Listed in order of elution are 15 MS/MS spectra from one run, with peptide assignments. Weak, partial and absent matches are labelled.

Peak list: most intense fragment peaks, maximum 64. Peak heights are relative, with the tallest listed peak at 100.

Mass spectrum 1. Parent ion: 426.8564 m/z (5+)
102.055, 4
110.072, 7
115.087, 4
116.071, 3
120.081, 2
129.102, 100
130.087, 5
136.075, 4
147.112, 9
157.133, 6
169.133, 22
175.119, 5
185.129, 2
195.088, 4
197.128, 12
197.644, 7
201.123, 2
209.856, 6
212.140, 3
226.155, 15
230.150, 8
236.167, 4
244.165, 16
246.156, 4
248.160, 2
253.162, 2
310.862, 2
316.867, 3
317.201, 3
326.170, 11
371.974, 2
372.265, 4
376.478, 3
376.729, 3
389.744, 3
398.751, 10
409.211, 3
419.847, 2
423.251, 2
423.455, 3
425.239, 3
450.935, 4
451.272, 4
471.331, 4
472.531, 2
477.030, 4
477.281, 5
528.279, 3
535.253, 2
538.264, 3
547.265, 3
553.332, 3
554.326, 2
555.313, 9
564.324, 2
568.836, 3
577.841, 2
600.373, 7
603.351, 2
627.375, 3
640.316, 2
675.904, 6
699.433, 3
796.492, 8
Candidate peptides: no reliable match
Neutral mass: 2129.246 Da

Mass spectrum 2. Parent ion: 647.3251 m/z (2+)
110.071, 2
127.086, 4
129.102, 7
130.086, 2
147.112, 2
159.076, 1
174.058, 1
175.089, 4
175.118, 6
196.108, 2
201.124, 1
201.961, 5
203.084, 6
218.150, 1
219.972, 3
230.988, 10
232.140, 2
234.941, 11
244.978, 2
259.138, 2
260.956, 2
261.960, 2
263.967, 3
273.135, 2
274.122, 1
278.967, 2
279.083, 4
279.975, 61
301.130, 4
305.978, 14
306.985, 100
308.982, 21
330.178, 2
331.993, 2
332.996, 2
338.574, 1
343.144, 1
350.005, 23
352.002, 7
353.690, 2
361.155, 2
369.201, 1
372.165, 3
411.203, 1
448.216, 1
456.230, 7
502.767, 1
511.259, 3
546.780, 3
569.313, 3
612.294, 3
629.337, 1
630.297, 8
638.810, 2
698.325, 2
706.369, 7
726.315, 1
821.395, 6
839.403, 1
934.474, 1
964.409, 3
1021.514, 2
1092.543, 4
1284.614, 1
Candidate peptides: no reliable match
Neutral mass: 1292.636 Da

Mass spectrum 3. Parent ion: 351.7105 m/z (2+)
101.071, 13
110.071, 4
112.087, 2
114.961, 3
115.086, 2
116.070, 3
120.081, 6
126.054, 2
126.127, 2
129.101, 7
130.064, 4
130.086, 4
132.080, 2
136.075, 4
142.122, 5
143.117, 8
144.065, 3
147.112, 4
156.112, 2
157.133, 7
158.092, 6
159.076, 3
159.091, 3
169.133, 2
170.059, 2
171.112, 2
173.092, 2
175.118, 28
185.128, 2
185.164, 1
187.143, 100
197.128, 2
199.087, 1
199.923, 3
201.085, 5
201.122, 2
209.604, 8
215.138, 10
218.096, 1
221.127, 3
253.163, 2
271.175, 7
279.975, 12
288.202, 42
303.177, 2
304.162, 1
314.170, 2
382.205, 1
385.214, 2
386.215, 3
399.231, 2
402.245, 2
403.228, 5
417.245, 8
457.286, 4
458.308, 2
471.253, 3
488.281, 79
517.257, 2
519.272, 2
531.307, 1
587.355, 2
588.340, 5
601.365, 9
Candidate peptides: no reliable match
Neutral mass: 701.406 Da

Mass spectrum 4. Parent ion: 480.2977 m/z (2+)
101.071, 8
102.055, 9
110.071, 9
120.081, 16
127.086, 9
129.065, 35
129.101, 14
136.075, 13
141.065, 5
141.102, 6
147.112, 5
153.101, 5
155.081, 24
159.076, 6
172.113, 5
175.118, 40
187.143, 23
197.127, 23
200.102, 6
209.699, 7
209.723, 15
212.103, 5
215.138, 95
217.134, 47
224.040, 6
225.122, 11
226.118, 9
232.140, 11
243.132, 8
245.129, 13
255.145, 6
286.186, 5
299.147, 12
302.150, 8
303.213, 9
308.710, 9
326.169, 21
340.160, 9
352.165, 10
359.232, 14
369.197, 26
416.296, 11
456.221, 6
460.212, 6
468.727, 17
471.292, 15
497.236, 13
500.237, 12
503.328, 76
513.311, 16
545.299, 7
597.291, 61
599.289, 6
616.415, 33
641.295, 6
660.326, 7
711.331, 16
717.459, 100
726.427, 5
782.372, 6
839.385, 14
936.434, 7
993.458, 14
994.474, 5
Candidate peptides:
1. EITLSIKR	high
Explained intensity: 42% | Cleavages seen: 6 of 7 | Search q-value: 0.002 | Neutral mass: 958.581 Da
Ions assigned:
| m/z | ion |
|---|---|
| 175.118 | y1 +R |
| 303.213 | y2 +K |
| 416.296 | y3 +I |
| 503.328 | y4 +S |
| 616.415 | y5 +L |
| 308.710 | y5++ |
| 717.459 | y6 +T |
| 359.232 | y6++ |
| 243.132 | b2 +EI |
| 286.186 | y2-NH3 |
| 225.122 | b2-H2O |
| 326.169 | b3-H2O |
| 102.055 | a1 |
| 215.138 | a2 |
| 471.292 | p-H2O++ |

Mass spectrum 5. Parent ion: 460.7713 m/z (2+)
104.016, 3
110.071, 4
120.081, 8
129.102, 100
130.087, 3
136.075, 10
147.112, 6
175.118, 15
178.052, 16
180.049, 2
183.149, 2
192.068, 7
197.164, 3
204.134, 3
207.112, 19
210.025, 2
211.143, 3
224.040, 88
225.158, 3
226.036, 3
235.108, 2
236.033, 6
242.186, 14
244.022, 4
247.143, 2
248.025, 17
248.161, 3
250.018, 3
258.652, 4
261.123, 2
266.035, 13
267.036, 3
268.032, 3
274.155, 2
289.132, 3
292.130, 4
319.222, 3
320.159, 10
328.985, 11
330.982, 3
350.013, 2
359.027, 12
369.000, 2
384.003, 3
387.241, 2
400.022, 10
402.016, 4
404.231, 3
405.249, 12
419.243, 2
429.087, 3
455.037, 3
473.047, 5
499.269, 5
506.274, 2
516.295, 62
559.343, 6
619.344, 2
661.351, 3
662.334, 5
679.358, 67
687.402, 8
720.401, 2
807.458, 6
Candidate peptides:
1. LKYPLMR	fairly high
Explained intensity: 33% | Cleavages seen: 5 of 6 | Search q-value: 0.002 | Neutral mass: 919.528 Da
Ions assigned:
| m/z | ion |
|---|---|
| 175.118 | y1 +R |
| 419.243 | y3 +LM |
| 516.295 | y4 +P |
| 258.652 | y4++ |
| 679.358 | y5 +Y |
| 807.458 | y6 +K |
| 404.231 | y6++ |
| 242.186 | b2 +LK |
| 405.249 | b3 +Y |
| 289.132 | y2-NH3 |
| 499.269 | y4-NH3 |
| 662.334 | y5-NH3 |
| 225.158 | b2-NH3 |
| 387.241 | b3-H2O |
| 136.075 | imm Y |

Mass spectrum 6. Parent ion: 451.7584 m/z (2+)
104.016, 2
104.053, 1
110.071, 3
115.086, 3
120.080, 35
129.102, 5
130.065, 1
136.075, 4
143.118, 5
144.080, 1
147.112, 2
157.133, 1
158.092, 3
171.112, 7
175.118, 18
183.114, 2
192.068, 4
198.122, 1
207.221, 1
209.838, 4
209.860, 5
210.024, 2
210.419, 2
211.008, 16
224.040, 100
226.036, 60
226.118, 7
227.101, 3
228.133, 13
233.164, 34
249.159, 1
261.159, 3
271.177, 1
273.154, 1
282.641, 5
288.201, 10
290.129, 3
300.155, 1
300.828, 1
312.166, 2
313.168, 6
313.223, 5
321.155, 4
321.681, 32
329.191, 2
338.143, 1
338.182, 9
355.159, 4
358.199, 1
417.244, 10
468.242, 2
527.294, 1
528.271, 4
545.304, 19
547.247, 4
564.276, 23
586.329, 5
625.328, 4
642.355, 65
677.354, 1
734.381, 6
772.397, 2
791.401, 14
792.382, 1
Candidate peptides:
1. FIPQELR	fairly high
Explained intensity: 43% | Cleavages seen: 5 of 6 | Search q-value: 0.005 | Neutral mass: 901.502 Da
Ions assigned:
| m/z | ion |
|---|---|
| 175.118 | y1 +R |
| 288.201 | y2 +L |
| 417.244 | y3 +E |
| 545.304 | y4 +Q |
| 273.154 | y4++ |
| 642.355 | y5 +P |
| 321.681 | y5++ |
| 261.159 | b2 +FI |
| 158.092 | y1-NH3 |
| 271.177 | y2-NH3 |
| 527.294 | y4-H2O |
| 528.271 | y4-NH3 |
| 625.328 | y5-NH3 |
| 313.168 | y5-NH3++ |
| 233.164 | a2 |
| 198.122 | PQ-CO internal |
| 226.118 | PQ internal |
| 355.159 | PQE internal |
| 468.242 | IPQE internal |
| 120.080 | imm F |

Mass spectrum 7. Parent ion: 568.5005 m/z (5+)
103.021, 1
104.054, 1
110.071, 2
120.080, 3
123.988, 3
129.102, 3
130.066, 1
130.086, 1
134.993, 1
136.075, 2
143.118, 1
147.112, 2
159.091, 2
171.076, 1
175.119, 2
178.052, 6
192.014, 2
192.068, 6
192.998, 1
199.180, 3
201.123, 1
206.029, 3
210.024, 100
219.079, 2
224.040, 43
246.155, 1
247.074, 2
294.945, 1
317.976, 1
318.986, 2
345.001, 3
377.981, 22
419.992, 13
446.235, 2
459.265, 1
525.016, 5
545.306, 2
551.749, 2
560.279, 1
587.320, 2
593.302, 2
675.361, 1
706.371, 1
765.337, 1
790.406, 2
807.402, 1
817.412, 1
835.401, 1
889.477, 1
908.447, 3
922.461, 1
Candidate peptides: unknown
Neutral mass: 2837.466 Da

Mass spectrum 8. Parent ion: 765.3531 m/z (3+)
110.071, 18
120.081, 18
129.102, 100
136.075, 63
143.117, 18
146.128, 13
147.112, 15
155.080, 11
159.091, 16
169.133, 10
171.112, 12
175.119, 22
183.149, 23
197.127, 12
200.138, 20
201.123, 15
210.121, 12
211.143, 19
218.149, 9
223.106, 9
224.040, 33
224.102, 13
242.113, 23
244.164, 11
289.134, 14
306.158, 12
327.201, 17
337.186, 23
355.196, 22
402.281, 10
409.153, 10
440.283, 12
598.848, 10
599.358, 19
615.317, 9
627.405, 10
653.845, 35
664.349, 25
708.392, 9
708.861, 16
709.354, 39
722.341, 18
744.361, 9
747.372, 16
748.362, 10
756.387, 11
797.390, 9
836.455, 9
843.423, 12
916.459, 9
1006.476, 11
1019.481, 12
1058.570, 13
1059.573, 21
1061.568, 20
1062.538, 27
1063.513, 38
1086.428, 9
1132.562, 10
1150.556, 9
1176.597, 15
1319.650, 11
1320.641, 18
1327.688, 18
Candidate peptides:
1. WFMQEQHMDPQQSVALYR	medium
Neutral mass: 2293.037 Da
Ions assigned:
| m/z | ion |
|---|---|
| 175.119 | y1 +R |
| 708.392 | y6 |
| 836.455 | y7 +Q |
| 1061.568 | y9 +PQ |
| 1176.597 | y10 +D |
| 306.158 | a2 |
| 110.071 | imm H |
| 120.081 | imm F |
| 136.075 | imm Y |
| 159.091 | imm W |
Apparently also in the isolation window: LPGSIGYVEYAYAK [z=2] - y1 147.112, b2 211.143, y2 218.149, b4 355.196, y7 843.423, y8 1006.476, y12 1320.641

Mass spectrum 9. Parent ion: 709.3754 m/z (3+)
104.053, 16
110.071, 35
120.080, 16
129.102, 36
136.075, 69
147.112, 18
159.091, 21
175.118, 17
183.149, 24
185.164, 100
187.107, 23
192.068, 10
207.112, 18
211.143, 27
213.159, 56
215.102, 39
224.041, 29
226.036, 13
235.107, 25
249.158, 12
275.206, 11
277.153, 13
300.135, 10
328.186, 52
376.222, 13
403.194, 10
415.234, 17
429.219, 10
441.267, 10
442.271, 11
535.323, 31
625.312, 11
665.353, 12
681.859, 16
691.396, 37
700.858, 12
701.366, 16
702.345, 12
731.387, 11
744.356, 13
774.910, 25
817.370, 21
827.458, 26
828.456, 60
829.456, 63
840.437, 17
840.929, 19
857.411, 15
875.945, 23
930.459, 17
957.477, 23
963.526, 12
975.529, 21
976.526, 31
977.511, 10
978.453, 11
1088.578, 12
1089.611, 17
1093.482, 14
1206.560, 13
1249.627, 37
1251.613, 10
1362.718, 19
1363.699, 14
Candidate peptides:
1. VLYAMSVLGNDWNKPYKK	high
Explained intensity: 39% | Cleavages seen: 11 of 17 | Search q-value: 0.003 | Neutral mass: 2125.104 Da
Ions assigned:
| m/z | ion |
|---|---|
| 147.112 | y1 +K |
| 275.206 | y2 +K |
| 535.323 | y4 +PY |
| 963.526 | y7 +WNK |
| 1249.627 | y10 +GND |
| 625.312 | y10++ |
| 1362.718 | y11 +L |
| 681.859 | y11++ |
| 731.387 | y12++ +V |
| 774.910 | y13++ +S |
| 840.437 | y14++ +M |
| 875.945 | y15++ +A |
| 957.477 | y16++ +Y |
| 213.159 | b2 +VL |
| 376.222 | b3 +Y |
| 129.102 | y1-H2O |
| 185.164 | a2 |
| 104.053 | imm M |
| 136.075 | imm Y |
| 159.091 | imm W |

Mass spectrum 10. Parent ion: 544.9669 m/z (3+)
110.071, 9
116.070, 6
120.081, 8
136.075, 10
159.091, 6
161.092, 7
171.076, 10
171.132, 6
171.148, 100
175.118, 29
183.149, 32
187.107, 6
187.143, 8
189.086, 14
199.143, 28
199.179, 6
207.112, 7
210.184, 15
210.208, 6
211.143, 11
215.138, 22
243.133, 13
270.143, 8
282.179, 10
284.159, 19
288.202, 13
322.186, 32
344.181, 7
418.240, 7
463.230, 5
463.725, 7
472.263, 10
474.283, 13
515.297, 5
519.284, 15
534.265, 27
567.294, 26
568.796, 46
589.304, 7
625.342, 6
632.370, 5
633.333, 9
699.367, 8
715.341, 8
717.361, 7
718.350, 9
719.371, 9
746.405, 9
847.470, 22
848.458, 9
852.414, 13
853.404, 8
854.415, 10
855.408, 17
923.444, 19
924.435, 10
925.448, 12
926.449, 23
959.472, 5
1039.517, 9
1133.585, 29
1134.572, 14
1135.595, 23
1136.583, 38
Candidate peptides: unassigned
Neutral mass: 1631.879 Da

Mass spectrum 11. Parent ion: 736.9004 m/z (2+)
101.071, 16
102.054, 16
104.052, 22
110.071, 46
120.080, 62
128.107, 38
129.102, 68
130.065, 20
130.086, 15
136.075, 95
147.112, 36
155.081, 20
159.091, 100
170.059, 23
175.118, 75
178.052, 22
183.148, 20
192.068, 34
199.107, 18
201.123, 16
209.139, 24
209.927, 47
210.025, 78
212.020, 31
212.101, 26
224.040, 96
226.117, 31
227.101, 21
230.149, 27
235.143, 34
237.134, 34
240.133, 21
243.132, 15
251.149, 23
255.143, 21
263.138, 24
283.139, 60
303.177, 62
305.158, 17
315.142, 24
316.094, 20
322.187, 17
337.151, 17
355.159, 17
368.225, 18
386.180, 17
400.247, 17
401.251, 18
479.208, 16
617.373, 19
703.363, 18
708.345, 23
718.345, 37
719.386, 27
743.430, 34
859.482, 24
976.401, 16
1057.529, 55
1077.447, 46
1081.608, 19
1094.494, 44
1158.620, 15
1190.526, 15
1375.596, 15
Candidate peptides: unidentified
Neutral mass: 1471.786 Da

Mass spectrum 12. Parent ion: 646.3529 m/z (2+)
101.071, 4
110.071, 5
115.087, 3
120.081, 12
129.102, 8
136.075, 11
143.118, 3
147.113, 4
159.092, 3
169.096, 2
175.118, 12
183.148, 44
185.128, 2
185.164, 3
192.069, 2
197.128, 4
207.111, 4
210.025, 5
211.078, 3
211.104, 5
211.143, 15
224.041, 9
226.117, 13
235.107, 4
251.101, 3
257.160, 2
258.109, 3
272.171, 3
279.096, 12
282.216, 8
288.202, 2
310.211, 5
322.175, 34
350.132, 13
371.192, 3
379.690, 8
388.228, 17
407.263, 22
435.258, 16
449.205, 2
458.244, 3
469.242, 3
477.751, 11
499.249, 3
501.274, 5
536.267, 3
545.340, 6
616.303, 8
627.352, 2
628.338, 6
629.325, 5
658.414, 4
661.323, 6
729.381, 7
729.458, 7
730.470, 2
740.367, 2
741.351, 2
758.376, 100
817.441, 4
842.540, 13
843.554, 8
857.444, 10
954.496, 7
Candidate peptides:
1. (pyro)-QLLPQIDTQPR	fairly high
Explained intensity: 22% | Cleavages seen: 7 of 10 | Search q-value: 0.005 | Neutral mass: 1290.691 Da
Ions assigned:
| m/z | ion |
|---|---|
| 175.118 | y1 +R |
| 272.171 | y2 +P |
| 501.274 | y4 +TQ |
| 616.303 | y5 +D |
| 729.381 | y6 +I |
| 857.444 | y7 +Q |
| 954.496 | y8 +P |
| 477.751 | y8++ |
| 435.258 | b4 |
| 469.242 | y8-NH3++ |
| 207.111 | b2-H2O |
| 197.128 | a2 |
| 310.211 | a3 |
| 407.263 | a4 |
| 101.071 | imm Q |

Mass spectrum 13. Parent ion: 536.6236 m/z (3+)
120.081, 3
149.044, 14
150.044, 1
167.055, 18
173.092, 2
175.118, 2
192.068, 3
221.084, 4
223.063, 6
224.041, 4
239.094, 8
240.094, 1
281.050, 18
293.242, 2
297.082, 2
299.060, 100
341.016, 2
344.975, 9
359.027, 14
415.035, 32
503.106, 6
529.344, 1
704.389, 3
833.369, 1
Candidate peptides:
1. AEFVRDDVFQLLR	medium
Neutral mass: 1606.849 Da
Ions assigned:
| m/z | ion |
|---|---|
| 175.118 | y1 +R |
| 529.344 | y4 +QLL |
| 704.389 | y11++ |
| 833.369 | b7 |
| 173.092 | a2 |
| 120.081 | imm F |

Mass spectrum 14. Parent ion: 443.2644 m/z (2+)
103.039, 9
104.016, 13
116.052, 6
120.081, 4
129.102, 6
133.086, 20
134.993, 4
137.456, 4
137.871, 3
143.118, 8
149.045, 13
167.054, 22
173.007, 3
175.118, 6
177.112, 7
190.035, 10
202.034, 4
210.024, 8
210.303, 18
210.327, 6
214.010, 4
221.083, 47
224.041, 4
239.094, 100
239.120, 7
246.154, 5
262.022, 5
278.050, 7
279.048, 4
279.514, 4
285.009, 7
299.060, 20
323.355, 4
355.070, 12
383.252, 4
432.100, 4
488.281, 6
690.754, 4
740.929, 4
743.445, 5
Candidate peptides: unassigned
Neutral mass: 884.514 Da

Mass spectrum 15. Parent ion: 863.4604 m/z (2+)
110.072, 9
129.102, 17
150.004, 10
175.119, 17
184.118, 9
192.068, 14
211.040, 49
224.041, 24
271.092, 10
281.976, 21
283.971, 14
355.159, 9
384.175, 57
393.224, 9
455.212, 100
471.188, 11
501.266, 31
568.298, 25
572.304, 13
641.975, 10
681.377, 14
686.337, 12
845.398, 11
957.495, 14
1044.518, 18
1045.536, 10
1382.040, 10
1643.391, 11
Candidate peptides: unidentified
Neutral mass: 1724.906 Da

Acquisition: Protease used: trypsin. Spectrometer: Q Exactive HF.